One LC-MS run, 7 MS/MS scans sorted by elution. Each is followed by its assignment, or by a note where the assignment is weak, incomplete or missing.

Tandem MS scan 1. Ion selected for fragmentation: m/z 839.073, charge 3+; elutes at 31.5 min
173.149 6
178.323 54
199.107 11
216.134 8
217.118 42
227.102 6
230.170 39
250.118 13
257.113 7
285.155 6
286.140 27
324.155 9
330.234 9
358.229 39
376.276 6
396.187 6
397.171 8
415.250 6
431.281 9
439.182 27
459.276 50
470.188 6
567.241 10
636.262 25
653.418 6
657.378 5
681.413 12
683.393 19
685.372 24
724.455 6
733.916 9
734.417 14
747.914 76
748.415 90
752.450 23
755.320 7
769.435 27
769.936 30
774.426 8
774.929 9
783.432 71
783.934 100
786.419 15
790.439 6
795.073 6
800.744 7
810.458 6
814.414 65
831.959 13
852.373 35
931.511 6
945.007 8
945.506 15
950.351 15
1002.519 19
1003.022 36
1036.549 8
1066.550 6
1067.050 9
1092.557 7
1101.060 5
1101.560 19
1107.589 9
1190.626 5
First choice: [+229.1629]-QTPEEPPK[+229.1629]EAPPEDQS[+79.9663]PT
Probability correct: 99%
Runners-up: none
Backbone bonds with an ion: 12 of 17
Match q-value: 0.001
Ions assigned: 217.118 (y(2)), 950.351 (y(8)), 358.229 (b(1)), 459.276 (b(2)), 685.372 (b(4)), 814.414 (b(5)), 683.393 (b(8)++), 747.914 (b(9)++), 783.432 (b(10)++), 831.959 (b(11)++), 945.007 (b(13)++), 1002.519 (b(14)++), 1066.550 (b(15)++), 199.107 (y(2)-H2O), 286.140 (y(3)-H3PO4), 755.320 (y(7)-H3PO4), 852.373 (y(8)-H3PO4), 774.426 (b(10)-H2O++), 1101.060 (b(16)-H3PO4++), 330.234 (a(1)), 431.281 (a(2)), 657.378 (a(4)), 786.419 (a(5)), 227.102 (internal PE), 324.155 (internal EPP), 439.182 (internal PPED), 470.188 (internal PEDQ), 567.241 (internal PPEDQ), 681.413 (internal EPPK[+229.1629]), 752.450 (internal PPK[+229.1629]EA), 230.170 (tag ion), 748.415 (b(9)++ M+1), 774.929 (b(10)-H2O++ M+1), 783.934 (b(10)++ M+1), 945.506 (b(13)++ M+1), 1003.022 (b(14)++ M+1), 1067.050 (b(15)++ M+1)

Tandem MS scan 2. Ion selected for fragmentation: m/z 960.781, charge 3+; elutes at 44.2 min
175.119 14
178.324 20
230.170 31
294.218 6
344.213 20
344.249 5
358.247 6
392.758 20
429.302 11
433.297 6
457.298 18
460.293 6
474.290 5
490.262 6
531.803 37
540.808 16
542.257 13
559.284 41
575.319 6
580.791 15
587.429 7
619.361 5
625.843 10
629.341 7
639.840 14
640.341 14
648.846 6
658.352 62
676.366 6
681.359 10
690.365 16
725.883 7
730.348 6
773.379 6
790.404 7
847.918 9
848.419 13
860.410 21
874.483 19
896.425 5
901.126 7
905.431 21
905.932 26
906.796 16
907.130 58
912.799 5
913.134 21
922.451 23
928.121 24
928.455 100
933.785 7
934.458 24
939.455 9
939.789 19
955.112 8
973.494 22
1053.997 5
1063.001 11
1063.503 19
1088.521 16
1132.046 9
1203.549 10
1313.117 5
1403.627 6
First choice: [+229.1629]-K[+229.1629]QS[+79.9663]YDSETAEDDISDVPGTQR picked at isotope +1
Probability correct: 30%
Runners-up: none of these - 70%
Ions assigned: 175.119 (y(1)), 587.429 (b(1)), 294.218 (b(1)++), 358.247 (b(2)++), 580.791 (b(5)++), 640.341 (y(6)-NH3), 392.758 (b(3)-H3PO4++), 474.290 (b(4)-H3PO4++), 531.803 (b(5)-H3PO4++), 575.319 (b(6)-H3PO4++), 639.840 (b(7)-H3PO4++), 690.365 (b(8)-H3PO4++), 730.348 (b(8)-H2O++), 725.883 (b(9)-H3PO4++), 790.404 (b(10)-H3PO4++), 847.918 (b(11)-H3PO4++), 905.431 (b(12)-H3PO4++), 1063.001 (b(15)-H3PO4++), 230.170 (tag ion), 848.419 (b(11)-H3PO4++ M+1), 905.932 (b(12)-H3PO4++ M+1), 1063.503 (b(15)-H3PO4++ M+1)

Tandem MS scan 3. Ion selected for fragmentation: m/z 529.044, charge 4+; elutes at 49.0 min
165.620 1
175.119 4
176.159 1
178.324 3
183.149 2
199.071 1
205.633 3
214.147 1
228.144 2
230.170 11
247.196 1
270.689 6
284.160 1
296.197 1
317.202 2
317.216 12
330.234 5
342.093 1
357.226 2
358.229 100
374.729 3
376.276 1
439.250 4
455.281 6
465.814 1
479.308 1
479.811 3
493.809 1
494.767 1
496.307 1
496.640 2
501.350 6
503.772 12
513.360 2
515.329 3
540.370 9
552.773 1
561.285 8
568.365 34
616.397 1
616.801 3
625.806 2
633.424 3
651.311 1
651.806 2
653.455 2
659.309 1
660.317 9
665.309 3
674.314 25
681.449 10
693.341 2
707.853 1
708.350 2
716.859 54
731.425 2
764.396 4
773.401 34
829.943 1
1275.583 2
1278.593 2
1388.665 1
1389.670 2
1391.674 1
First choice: [+229.1629]-QPLLLS[-18.0106]EDEEDTK[+229.1629]R
Probability correct: 75%
Runners-up: [+229.1629]-QPLLLSE[-18.0106]DEEDTK[+229.1629]R - 10%
Ions assigned for the first candidate: 175.119 (y(1)), 633.424 (y(3)), 317.216 (y(3)++), 374.729 (y(4)++), 439.250 (y(5)++), 503.772 (y(6)++), 561.285 (y(7)++), 625.806 (y(8)++), 660.317 (y(9)++), 716.859 (y(10)++), 773.401 (y(11)++), 829.943 (y(12)++), 358.229 (b(1)), 455.281 (b(2)), 568.365 (b(3)), 681.449 (b(4)), 616.397 (y(3)-NH3), 731.425 (y(4)-NH3), 494.767 (y(6)-H2O++), 552.773 (y(7)-NH3++), 616.801 (y(8)-H2O++), 651.311 (y(9)-H2O++), 651.806 (y(9)-NH3++), 707.853 (y(10)-H2O++), 708.350 (y(10)-NH3++), 764.396 (y(11)-H2O++), 330.234 (a(1)), 540.370 (a(3)), 653.455 (a(4)), 199.071 (internal S[-18.0106]E), 296.197 (internal LLS[-18.0106]), 230.170 (tag ion)

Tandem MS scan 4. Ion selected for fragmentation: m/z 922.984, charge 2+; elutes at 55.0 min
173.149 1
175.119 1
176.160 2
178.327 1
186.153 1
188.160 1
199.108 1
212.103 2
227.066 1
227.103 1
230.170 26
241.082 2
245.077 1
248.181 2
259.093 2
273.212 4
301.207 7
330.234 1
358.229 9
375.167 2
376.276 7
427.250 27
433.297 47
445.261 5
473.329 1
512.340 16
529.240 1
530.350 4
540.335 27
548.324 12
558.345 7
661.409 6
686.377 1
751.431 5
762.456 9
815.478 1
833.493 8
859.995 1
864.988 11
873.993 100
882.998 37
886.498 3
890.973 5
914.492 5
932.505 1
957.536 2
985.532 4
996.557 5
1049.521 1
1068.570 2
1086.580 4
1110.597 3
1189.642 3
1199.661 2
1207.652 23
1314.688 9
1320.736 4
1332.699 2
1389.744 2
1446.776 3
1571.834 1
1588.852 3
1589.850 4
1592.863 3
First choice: [+229.1629]-AGSLPNYAT[+79.9663]IN[+0.9840]GK[+229.1629]
Probability correct: 90%
Runners-up: none
Backbone bonds with an ion: 9 of 12
Ions assigned: 376.276 (y(1)), 433.297 (y(2)), 548.324 (y(3)), 661.409 (y(4)), 301.207 (b(1)), 358.229 (b(2)), 445.261 (b(3)), 558.345 (b(4)), 932.505 (b(7)), 815.478 (y(6)-H3PO4), 1189.642 (y(9)-H3PO4), 1446.776 (y(12)-H3PO4), 427.250 (b(3)-H2O), 540.335 (b(4)-H2O), 751.431 (b(6)-H2O), 914.492 (b(7)-H2O), 985.532 (b(8)-H2O), 1086.580 (b(9)-H3PO4), 1199.661 (b(10)-H3PO4), 1314.688 (b(11)-H3PO4), 273.212 (a(1)), 330.234 (a(2)), 530.350 (a(4)), 873.993 (precursor-H3PO4++), 212.103 (internal PN), 375.167 (internal PNY), 230.170 (tag ion)

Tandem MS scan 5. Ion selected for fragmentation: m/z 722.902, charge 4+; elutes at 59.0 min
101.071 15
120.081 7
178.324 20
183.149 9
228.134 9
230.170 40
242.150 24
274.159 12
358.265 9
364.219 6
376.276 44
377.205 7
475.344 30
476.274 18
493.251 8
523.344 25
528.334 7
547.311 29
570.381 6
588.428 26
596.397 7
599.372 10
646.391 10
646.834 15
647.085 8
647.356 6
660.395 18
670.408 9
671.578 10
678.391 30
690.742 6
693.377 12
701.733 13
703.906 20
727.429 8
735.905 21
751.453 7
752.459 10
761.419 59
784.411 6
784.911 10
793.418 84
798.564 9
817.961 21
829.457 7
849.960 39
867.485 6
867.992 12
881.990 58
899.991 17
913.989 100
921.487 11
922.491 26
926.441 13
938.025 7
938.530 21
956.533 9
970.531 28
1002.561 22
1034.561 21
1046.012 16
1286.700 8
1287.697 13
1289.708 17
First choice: [+229.1629]-AINAAGASEPK[+229.1629]YY[+79.9663]SQPILVK[+229.1629] picked at isotope +1
Probability correct: 25%
Runners-up: [+229.1629]-AINAAGASEPK[+229.1629]Y[+79.9663]YSQPILVK[+229.1629] picked at isotope +1 - 20%; [+229.1629]-AINAAGASEPK[+229.1629]YYS[+79.9663]Q[+0.9840]PILVK[+229.1629] - 15%; [+229.1629]-AINAAGAS[+79.9663]EPK[+229.1629]YYSQPILVK[+229.1629] picked at isotope +1 - 15%; none of these - 25%
Ions assigned for the first candidate: 376.276 (y(1)), 475.344 (y(2)), 588.428 (y(3)), 798.564 (y(5)), 528.334 (b(3)), 599.372 (b(4)), 670.408 (b(5)), 727.429 (b(6)), 358.265 (y(1)-H2O), 867.485 (b(8)-H2O), 101.071 (imm(Q)), 230.170 (tag ion)

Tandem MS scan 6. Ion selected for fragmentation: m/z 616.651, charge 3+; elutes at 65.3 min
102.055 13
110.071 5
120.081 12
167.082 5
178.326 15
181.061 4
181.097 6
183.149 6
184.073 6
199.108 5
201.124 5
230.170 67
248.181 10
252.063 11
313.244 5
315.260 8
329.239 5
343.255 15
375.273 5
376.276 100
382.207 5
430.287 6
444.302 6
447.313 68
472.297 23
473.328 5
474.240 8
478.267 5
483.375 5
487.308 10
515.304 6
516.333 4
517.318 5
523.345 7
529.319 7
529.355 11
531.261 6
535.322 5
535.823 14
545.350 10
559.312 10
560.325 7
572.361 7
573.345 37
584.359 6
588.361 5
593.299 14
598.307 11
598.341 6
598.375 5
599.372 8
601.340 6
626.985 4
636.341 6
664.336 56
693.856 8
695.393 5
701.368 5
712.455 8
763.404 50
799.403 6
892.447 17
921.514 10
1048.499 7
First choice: [+229.1629]-LTC[+45.9877]AVESSALC[+45.9877]AK[+229.1629] picked at isotope +2
Probability correct: 99%
Runners-up: none
Backbone bonds with an ion: 8 of 12
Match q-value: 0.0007
Ions assigned: 376.276 (y(1)), 447.313 (y(2)), 343.255 (b(1)), 444.302 (b(2)), 593.299 (b(3)), 664.336 (b(4)), 763.404 (b(5)), 892.447 (b(6)), 430.287 (y(2)-NH3), 382.207 (y(5)-NH3++), 1048.499 (b(8)-H2O), 315.260 (a(1)), 636.341 (a(4)), 102.055 (imm(E)), 230.170 (tag ion)

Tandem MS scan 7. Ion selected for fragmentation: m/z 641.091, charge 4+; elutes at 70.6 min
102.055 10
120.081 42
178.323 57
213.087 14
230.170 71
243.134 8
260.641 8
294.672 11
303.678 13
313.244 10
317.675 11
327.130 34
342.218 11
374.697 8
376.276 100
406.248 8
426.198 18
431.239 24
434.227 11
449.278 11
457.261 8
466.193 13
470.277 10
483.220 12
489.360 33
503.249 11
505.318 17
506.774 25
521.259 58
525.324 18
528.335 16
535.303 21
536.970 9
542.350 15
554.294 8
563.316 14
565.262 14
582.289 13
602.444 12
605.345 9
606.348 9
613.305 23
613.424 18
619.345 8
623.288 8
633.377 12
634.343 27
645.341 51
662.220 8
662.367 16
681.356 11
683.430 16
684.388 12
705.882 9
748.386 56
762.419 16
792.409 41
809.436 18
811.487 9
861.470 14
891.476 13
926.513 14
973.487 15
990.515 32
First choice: unknown

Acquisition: Species of origin: Mus musculus. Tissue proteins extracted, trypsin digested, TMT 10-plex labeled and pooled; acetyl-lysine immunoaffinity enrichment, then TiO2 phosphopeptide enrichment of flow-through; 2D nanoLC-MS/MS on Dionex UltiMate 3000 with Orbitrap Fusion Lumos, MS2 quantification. Sample conditions: strain: C57BL/6J; material: quadriceps muscle; extract: TiO2 phosphopeptide enrichment (acetyl-lysine flow-through); sex: male; mixed groups: young, aged, aged + Corylin, pooled reference. The proteins had been digested by trypsin. Acquisition instrument: Orbitrap Fusion Lumos.